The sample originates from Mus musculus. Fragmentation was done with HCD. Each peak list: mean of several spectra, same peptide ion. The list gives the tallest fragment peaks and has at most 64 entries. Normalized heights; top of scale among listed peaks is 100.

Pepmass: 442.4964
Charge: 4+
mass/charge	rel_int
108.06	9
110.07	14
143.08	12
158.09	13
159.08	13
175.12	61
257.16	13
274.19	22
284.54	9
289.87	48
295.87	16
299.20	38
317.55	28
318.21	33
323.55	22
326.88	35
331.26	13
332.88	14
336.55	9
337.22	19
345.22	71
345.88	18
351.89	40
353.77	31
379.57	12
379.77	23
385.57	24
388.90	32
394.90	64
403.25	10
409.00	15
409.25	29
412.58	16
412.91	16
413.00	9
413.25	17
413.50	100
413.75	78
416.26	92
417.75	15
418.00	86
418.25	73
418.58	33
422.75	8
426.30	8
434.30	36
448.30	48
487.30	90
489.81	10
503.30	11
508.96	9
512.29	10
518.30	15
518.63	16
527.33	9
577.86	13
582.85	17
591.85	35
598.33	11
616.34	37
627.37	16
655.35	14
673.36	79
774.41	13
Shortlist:
  (+144.10)-K(+144.10)K(+144.10)S(+79.97)HTGEAAAVR - 99%
Molecular formula: C64[13C]9H128N22[15N]3O23P | Monoisotopic mass: 1765.9566 Da | Bond coverage: 8 of 11 | Protein: Bcl-2-like protein 13 (Bcl2l13, P59017) | Protein's organism: Mus musculus
Matched peaks:
mz,ion
110.07,Imm-H
143.08,int AA
158.09,y1-NH3
159.08,int TG
175.12,y1
257.16,y2-NH3
274.19,y2
345.22,y3
379.77,b3-H3PO4(2+)
416.26,y4
418.00,parent-H3PO4(4+)
418.25,parent-H3PO4(4+)+i
448.30,b4-H3PO4(2+)
487.30,y5
527.33,b6-H3PO4(2+)
591.85,b7-H3PO4(2+)
598.33,y6-H2O
616.34,y6
627.37,b8-H3PO4(2+)
655.35,y7-H2O
673.36,y7
774.41,y8